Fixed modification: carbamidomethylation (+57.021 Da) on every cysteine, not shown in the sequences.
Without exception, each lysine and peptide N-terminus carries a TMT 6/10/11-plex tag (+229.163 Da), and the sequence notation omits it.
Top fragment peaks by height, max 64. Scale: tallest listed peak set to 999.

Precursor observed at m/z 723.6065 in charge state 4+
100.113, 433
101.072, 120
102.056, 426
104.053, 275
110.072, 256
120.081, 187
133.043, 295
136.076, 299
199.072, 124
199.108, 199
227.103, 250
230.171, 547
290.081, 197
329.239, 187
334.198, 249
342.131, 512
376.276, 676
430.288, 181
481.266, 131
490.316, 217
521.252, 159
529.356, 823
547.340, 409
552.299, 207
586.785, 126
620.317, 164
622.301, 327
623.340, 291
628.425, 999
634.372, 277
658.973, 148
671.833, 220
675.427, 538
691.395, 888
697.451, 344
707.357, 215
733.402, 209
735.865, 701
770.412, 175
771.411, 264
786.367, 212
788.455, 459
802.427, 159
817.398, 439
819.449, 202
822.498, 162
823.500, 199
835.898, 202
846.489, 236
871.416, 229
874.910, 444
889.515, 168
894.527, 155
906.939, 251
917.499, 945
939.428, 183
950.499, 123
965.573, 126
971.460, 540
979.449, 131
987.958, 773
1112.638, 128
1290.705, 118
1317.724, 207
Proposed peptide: VTVVCEPEDYGAVAAEMQGSGNK with a sodium ion in place of a proton (+21.982 Da); the site is not settled
Assignment confidence: probable, 90%
Alternatives: none
Protein: Bifunctional purine biosynthesis protein ATIC (Atic, O35567) | Protein positions: 142-164
Fragment annotation:
101.072: immonium Q
102.056: immonium E
104.053: immonium M
133.043: immonium C(cam)
136.076: immonium Y
199.108: int(EP-CO)
227.103: int(EP)
230.171: cleaved tag
290.081: int(CE)
329.239: b1
342.131: int(PED)
376.276: y1
430.288: b2
490.316: y2
529.356: b3
547.340: y3
586.785: y9++
622.301: y10++
628.425: b4
634.372: y4
671.833: y11++
691.395: y5
707.357: y12++
735.865: y13++
788.455: b5
802.427: y6-NH3
817.398: y14++
819.449: y6
874.910: y15++
917.499: b6
939.428: y16++
950.499: y7
979.449: y17-NH3++
987.958: y17++

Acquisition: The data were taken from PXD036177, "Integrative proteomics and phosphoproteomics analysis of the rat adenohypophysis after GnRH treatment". The material is from Rattus norvegicus. Recorded for this sample: material: adenohypophysis; multiplexed conditions: negative control and GnRH (gonadorelin) treated. The proteins underwent trypsin digestion. Spectra from Q Exactive HF, fragmentation method HCD.